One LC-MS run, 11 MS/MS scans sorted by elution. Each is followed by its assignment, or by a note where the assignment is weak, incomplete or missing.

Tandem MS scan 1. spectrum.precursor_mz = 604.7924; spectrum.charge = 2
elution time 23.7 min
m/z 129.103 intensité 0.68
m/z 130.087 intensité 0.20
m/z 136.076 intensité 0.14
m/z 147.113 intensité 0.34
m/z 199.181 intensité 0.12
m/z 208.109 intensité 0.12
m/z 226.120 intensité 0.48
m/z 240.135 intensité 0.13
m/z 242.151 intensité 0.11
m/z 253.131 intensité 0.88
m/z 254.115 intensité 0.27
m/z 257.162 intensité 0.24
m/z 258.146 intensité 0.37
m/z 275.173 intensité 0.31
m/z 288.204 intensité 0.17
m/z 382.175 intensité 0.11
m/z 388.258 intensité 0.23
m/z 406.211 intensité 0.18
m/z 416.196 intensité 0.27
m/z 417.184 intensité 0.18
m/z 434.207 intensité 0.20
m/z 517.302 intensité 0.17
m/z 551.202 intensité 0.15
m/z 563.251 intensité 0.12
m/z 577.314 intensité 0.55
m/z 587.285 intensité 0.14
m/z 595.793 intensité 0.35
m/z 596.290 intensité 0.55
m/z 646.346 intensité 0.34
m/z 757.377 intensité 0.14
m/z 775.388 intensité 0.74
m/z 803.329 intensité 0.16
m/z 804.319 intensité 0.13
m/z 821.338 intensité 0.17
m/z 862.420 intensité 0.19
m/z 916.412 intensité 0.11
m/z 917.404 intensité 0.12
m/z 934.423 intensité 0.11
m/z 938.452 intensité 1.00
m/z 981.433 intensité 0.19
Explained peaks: 147.113 [y1], 275.173 [y2], 388.258 [y3], 517.302 [y4], 646.346 [y5], 775.388 [y6], 938.452 [y7], 434.207 [b3], 563.251 [b4], 821.338 [b6], 934.423 [b7], 129.103 [y1-H2O], 130.087 [y1-NH3], 257.162 [y2-H2O], 258.146 [y2-NH3], 757.377 [y6-H2O], 253.131 [b2-H2O], 254.115 [b2-NH3], 416.196 [b3-H2O], 417.184 [b3-NH3], 803.329 [b6-H2O], 916.412 [b7-H2O], 917.404 [b7-NH3], 406.211 [a3], 595.793 [precursor-H2O^2], 596.290 [precursor-NH3^2], 242.151 [int(IQ)], 551.202 [int(YEEE)], 136.076 [imm. Y]
Proposed peptides:
1. [Formyl]-NKYEEEIQK 0.90
Mods: formylation on the N-terminus
Bond coverage: 7 of 8
Measured neutral mass: 1207.570 Da

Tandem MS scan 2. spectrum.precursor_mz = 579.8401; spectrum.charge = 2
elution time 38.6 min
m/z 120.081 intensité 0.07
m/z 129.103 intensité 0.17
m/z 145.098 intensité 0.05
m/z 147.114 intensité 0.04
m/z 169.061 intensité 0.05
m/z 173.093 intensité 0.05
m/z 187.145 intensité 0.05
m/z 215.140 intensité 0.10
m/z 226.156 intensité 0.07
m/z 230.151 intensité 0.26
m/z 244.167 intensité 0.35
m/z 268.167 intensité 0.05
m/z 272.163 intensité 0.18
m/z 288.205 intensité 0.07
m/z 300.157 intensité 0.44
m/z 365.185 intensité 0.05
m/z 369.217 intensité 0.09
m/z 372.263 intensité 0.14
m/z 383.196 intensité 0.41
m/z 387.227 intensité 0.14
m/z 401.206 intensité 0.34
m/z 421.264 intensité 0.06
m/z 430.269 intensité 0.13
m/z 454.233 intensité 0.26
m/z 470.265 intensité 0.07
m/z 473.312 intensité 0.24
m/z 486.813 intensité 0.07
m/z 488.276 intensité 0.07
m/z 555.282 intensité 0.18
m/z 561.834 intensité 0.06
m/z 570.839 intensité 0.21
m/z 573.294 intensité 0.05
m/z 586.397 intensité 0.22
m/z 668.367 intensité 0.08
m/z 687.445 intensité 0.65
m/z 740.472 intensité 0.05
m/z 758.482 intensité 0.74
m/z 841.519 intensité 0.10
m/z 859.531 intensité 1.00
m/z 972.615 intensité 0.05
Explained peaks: 147.114 [y1], 244.167 [y2], 372.263 [y3], 473.312 [y4], 586.397 [y5], 687.445 [y6], 758.482 [y7], 859.531 [y8], 430.269 [y8^2], 972.615 [y9], 486.813 [y9^2], 300.157 [b3], 401.206 [b4], 573.294 [b6], 129.103 [y1-H2O], 226.156 [y2-H2O], 740.472 [y7-H2O], 841.519 [y8-H2O], 421.264 [y8-H2O^2], 169.061 [b2-H2O], 383.196 [b4-H2O], 454.233 [b5-H2O], 555.282 [b6-H2O], 668.367 [b7-H2O], 272.163 [a3], 570.839 [precursor-H2O^2], 145.098 [int(TA-CO)], 173.093 [int(TA)], 187.145 [int(LT-CO)], 215.140 [int(LT)], 230.151 [int(TK)], 387.227 [int(LTAT)]
Proposed peptides:
1. [Formyl]-SALTATITKPK 0.90
Mods: formylation on the N-terminus
Bond coverage: 9 of 10
Measured neutral mass: 1157.666 Da

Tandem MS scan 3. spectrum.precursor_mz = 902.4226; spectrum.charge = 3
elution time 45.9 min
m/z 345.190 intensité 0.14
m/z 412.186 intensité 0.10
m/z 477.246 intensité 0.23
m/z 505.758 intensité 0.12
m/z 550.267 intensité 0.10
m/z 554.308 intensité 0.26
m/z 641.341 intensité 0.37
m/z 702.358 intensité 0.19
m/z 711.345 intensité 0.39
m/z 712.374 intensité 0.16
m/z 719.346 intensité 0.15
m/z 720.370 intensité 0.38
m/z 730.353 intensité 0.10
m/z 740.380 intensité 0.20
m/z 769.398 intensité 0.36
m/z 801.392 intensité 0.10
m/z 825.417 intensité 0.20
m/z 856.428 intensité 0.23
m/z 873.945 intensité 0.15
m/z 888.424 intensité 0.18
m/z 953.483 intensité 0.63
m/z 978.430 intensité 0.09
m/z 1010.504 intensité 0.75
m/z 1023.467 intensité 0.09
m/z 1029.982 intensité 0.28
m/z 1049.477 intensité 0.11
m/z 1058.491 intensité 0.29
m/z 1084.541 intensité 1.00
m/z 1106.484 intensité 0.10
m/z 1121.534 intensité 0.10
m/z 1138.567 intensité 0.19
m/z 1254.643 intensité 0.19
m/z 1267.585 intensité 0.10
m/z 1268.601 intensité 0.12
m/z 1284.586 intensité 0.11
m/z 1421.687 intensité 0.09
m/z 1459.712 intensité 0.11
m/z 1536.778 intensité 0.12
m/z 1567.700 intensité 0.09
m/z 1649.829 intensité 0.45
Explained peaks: 554.308 [y6], 641.341 [y7], 712.374 [y8], 769.398 [y9], 856.428 [y10], 953.483 [y11], 477.246 [y11^2], 1010.504 [y12], 505.758 [y12^2], 1138.567 [y13], 1421.687 [y16], 711.345 [y16^2], 888.424 [y20^2], 1029.982 [y23^2], 1058.491 [y24^2], 1284.586 [b14], 1567.700 [b17], 1121.534 [y13-NH3], 1049.477 [y24-H2O^2], 412.186 [int(QGP[Oxidation]P[Oxidation])]
Proposed peptides:
1. GFSGLQGP[Oxidation]P[Oxidation]GPP[Oxidation]GSPGEQGPSGASGPAGPR 0.30
Measured neutral mass: 2704.246 Da

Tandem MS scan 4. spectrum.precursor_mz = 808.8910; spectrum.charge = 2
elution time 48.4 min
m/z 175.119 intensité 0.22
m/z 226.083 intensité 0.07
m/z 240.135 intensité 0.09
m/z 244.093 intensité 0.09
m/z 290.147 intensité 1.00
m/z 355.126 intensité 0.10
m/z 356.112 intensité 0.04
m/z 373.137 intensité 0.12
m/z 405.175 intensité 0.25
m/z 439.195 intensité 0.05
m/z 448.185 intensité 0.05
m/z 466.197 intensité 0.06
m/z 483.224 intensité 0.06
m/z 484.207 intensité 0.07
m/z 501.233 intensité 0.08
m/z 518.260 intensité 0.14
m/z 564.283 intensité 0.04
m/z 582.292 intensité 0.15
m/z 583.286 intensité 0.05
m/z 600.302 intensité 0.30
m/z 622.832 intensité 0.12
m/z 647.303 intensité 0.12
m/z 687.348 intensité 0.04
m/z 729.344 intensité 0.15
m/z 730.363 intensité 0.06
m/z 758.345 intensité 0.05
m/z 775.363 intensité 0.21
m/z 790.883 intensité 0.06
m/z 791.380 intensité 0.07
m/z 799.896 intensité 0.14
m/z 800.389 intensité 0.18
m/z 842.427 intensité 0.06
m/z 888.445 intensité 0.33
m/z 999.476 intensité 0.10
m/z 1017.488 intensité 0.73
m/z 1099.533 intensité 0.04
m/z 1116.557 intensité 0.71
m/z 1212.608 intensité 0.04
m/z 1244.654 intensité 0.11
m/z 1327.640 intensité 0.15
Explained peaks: 175.119 [y1], 888.445 [y7], 1017.488 [y8], 1116.557 [y9], 501.233 [b5], 600.302 [b6], 729.344 [b7], 999.476 [y8-H2O], 1099.533 [y9-NH3], 240.135 [b3-H2O], 483.224 [b5-H2O], 484.207 [b5-NH3], 582.292 [b6-H2O], 799.896 [precursor-H2O^2], 800.389 [precursor-NH3^2], 244.093 [int(QD)]
Proposed peptides:
1. LSGQDVERGTFS[Formyl]HR 0.30
2. LSGQDVERGT[Formyl]FSHR 0.10
The fragments leave the site open.
Measured neutral mass: 1615.767 Da

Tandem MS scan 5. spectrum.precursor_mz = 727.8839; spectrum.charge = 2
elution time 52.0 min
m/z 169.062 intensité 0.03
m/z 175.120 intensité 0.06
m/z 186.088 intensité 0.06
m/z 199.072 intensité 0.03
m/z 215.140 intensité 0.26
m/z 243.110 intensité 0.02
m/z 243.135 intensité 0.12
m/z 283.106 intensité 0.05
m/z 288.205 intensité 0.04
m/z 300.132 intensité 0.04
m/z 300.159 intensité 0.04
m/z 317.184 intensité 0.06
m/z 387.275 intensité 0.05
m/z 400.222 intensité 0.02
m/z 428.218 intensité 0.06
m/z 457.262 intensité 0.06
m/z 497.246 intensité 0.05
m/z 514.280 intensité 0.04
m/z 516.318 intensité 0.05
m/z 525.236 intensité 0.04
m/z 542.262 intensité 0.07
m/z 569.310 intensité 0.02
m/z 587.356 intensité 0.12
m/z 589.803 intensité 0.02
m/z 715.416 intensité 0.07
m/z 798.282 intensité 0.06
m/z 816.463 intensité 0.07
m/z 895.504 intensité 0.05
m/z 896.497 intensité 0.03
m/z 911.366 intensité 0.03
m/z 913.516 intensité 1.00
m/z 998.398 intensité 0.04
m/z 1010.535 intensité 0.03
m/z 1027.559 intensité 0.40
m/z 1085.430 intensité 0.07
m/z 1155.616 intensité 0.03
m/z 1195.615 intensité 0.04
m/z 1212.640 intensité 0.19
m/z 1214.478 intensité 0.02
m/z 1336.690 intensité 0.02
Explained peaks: 175.120 [y1], 816.463 [y7], 913.516 [y8], 457.262 [y8^2], 300.132 [b2], 542.262 [b4], 400.222 [y7-NH3^2], 895.504 [y8-H2O], 896.497 [y8-NH3], 283.106 [b2-NH3], 525.236 [b4-NH3], 215.140 [int(EL-CO)], 243.135 [int(EL)]
Proposed peptides:
1. [Formyl]-RDELPDVEKLGR 0.40
Measured neutral mass: 1453.753 Da

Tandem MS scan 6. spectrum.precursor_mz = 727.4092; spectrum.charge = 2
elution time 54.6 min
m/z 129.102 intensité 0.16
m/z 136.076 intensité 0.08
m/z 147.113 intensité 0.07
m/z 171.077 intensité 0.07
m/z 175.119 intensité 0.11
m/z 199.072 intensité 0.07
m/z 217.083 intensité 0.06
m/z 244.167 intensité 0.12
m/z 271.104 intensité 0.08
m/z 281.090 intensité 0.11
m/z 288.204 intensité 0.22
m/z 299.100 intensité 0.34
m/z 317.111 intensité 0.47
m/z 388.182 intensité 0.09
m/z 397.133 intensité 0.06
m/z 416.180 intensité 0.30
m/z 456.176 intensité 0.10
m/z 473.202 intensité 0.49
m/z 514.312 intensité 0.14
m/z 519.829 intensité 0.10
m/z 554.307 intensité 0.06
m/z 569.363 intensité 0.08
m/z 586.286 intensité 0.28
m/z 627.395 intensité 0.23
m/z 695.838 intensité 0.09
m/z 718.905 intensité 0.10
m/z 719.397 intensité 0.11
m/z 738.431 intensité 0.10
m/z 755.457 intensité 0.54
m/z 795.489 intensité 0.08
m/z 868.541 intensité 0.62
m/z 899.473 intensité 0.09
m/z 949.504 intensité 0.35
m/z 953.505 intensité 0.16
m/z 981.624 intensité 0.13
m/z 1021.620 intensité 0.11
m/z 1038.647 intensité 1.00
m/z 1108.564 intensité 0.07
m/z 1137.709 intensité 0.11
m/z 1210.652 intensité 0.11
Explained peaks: 147.113 [y1], 244.167 [y2], 514.312 [y4], 627.395 [y5], 755.457 [y6], 868.541 [y7], 981.624 [y8], 1038.647 [y9], 519.829 [y9^2], 1137.709 [y10], 569.363 [y10^2], 317.111 [b3], 416.180 [b4], 473.202 [b5], 586.286 [b6], 1210.652 [b11], 129.102 [y1-H2O], 738.431 [y6-NH3], 1021.620 [y9-NH3], 299.100 [b3-H2O], 456.176 [b5-NH3], 388.182 [a4], 718.905 [precursor-NH3^2]
Proposed peptides:
1. [Formyl]-SSNVGLIQLNRPK 0.85
Mods: formylation on the N-terminus
Bond coverage: 9 of 12
Measured neutral mass: 1452.804 Da

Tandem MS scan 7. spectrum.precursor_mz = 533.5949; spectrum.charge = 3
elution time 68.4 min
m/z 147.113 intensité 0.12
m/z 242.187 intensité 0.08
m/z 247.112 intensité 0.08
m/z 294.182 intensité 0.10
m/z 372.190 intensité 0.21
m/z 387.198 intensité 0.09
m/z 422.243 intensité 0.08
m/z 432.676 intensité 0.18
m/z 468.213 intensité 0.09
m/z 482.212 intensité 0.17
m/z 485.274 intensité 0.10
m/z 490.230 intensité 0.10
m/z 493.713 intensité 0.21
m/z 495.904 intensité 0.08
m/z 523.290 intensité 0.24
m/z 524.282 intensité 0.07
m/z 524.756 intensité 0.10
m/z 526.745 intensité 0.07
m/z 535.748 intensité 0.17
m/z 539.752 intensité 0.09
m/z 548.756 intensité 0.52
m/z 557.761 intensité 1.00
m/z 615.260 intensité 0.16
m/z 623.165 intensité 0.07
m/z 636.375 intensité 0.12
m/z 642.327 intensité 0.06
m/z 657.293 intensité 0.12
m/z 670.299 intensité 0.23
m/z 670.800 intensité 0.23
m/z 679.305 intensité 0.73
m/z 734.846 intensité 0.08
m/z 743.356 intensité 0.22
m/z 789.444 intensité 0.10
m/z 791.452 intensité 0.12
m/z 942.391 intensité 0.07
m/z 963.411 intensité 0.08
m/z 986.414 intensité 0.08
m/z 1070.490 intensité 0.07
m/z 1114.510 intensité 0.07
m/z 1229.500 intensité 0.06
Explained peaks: 147.113 [y1], 294.182 [y2], 422.243 [y4], 523.290 [y5], 636.375 [y6], 1114.510 [y10], 557.761 [y10^2], 679.305 [y13^2], 743.356 [y14^2], 495.904 [y14^3], 242.187 [b2], 485.274 [b5], 432.676 [b8^2], 963.411 [b9], 482.212 [b9^2], 548.756 [y10-H2O^2], 670.299 [y13-H2O^2], 670.800 [y13-NH3^2], 734.846 [y14-NH3^2], 372.190 [int(KGAD)]
Proposed peptides:
1. LKGADPEDVITGAFK with a calcium ion in place of two protons (+37.947 Da); the site is not settled 0.90
Measured neutral mass: 1597.763 Da

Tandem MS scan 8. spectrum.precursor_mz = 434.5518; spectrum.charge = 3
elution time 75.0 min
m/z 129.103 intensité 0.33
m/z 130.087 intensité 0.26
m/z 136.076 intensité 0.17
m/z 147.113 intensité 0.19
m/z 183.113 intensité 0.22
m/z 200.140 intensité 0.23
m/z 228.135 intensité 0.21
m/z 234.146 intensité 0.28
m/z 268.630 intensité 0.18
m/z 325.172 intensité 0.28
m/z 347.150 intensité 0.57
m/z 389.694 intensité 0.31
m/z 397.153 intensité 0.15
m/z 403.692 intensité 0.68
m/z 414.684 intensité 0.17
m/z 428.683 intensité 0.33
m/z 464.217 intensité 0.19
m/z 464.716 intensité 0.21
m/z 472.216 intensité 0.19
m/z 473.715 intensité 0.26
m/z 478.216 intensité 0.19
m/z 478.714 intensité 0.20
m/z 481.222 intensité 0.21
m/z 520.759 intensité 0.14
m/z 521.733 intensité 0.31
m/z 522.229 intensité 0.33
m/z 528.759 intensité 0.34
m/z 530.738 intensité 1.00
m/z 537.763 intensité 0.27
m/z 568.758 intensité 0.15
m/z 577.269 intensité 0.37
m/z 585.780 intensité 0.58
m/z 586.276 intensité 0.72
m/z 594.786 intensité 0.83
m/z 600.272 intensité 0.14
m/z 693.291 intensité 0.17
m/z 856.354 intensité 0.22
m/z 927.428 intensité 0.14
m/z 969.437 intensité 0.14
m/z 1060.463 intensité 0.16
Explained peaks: 147.113 [y1], 234.146 [y2], 481.222 [y9^2], 537.763 [y10^2], 594.786 [y11^2], 228.135 [b2], 969.437 [b9], 129.103 [y1-H2O], 130.087 [y1-NH3], 472.216 [y9-H2O^2], 528.759 [y10-H2O^2], 585.780 [y11-H2O^2], 586.276 [y11-NH3^2], 200.140 [a2], 136.076 [imm. Y]
Proposed peptides:
1. INIGGALEYVSK with a calcium ion in place of two protons (+37.947 Da) (unlocalised) 0.90
Measured neutral mass: 1300.634 Da

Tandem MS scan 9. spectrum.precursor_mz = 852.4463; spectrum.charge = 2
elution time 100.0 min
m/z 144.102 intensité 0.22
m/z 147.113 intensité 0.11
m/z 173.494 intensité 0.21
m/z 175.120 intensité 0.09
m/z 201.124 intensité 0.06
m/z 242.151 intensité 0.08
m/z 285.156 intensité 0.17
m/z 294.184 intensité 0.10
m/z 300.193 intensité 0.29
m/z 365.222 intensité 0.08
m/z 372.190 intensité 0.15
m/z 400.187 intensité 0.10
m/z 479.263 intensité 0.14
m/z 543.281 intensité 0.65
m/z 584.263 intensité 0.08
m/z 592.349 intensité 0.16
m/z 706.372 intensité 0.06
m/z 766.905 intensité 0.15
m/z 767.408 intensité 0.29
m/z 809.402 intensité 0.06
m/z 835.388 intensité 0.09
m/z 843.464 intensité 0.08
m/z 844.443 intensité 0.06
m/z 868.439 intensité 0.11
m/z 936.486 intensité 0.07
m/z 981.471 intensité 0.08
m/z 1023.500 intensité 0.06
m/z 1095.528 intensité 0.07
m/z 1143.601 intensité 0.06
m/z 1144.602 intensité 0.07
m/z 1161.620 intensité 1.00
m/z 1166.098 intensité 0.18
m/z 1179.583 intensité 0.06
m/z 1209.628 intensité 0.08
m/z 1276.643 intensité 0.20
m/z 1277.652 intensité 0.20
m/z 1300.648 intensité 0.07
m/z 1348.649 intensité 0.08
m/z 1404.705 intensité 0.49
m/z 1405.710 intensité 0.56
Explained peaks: 147.113 [y1], 294.184 [y2], 365.222 [y3], 479.263 [y4], 592.349 [y5], 1161.620 [y10], 1276.643 [y11], 1404.705 [y13], 300.193 [b2], 543.281 [b5], 1143.601 [y10-H2O], 1144.602 [y10-NH3], 981.471 [b9-H2O], 1095.528 [b10-NH3], 1277.652 [y11 iso1], 1405.710 [y13 iso1]
Proposed peptides:
1. LK[Carboxymethyl]GADPEETILNAFK 0.50
Measured neutral mass: 1702.878 Da

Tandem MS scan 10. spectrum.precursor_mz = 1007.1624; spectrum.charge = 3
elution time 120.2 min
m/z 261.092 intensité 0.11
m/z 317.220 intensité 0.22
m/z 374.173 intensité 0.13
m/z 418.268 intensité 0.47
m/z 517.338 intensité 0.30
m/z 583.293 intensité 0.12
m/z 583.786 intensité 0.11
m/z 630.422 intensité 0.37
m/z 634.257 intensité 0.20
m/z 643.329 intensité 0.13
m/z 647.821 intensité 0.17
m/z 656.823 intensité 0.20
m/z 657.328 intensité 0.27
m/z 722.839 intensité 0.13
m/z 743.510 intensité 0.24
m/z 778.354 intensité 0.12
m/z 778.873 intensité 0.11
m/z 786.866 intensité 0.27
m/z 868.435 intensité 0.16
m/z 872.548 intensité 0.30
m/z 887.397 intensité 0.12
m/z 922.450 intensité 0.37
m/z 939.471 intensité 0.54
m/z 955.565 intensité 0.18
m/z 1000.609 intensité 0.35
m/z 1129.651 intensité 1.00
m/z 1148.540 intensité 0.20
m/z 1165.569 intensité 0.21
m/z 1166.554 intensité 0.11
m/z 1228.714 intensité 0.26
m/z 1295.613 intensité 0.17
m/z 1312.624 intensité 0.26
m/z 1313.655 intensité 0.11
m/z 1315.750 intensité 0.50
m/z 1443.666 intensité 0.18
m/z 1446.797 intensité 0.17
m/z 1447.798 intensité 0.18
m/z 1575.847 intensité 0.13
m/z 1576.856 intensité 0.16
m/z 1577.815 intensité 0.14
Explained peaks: 317.220 [y3], 418.268 [y4], 517.338 [y5], 630.422 [y6], 743.510 [y7], 872.548 [y8], 1000.609 [y9], 1129.651 [y10], 1228.714 [y11], 1315.750 [y12], 1446.797 [y13], 1575.847 [y14], 868.435 [b8], 939.471 [b9], 1165.569 [b11], 583.293 [b11^2], 1312.624 [b12], 656.823 [b12^2], 1443.666 [b13], 786.866 [b14^2], 922.450 [b9-NH3], 1148.540 [b11-NH3], 1295.613 [b12-NH3], 647.821 [b12-H2O^2], 778.354 [b14-NH3^2], 887.397 [b16-NH3^2], 261.092 [int(ME)], 374.173 [int(PEF)], 634.257 [int(PEFME)], 657.328 [b12^2 iso1], 1447.798 [y13 iso1], 1576.856 [y14 iso1]
Proposed peptides:
1. QFAAIHAEAPEFMEMSVEQEILVTGIK picked at isotope +1 0.90
Mods: none
Bond coverage: 16 of 26
Measured neutral mass: 3018.465 Da (M+1 peak)

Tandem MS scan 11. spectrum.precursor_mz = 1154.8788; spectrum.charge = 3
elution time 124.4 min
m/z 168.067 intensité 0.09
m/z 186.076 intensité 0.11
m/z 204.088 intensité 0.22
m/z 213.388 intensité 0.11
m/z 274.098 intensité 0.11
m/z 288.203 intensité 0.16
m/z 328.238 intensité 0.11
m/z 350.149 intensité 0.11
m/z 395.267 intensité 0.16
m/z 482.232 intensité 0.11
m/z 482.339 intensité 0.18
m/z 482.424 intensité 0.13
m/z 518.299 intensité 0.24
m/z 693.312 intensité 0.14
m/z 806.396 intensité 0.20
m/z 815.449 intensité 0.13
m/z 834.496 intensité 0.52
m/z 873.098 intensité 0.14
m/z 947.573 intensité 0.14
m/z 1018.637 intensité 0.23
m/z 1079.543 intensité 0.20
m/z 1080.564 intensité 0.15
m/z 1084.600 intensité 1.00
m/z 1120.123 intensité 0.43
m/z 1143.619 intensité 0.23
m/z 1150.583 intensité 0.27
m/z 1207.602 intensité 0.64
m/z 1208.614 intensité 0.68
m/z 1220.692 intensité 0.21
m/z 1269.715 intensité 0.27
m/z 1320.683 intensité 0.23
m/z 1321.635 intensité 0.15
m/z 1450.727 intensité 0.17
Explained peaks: 288.203 [y2], 518.299 [y4], 1079.543 [y9], 1150.583 [y10], 1207.602 [y11], 1320.683 [y12], 350.149 [b2], 693.312 [b5], 806.396 [b6], 1208.614 [y11 iso1]
Proposed peptides:
1. YWSQQIEESTSVVTSQ[Deamidated]SAEIGAAEM[Oxidation]TLTELR picked at isotope +1 0.70
2. YWSQQIEESTSVVTSQSAEIGAAEM[Oxidation]TLTELR picked at isotope +2 0.15
The 1 Da shift has two readings: isotope or deamidation.
Species: Sus scrofa
Measured neutral mass: 3461.615 Da (M+1 peak)

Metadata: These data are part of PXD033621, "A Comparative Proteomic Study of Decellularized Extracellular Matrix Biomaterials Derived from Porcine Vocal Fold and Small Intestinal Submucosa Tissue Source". Derived from Sus scrofa. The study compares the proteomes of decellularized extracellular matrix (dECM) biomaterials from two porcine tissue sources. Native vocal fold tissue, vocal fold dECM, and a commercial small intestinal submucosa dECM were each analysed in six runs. Sample conditions: material: vocal fold; treatment: decellularized. Enzyme: trypsin. The instrument was Orbitrap Fusion.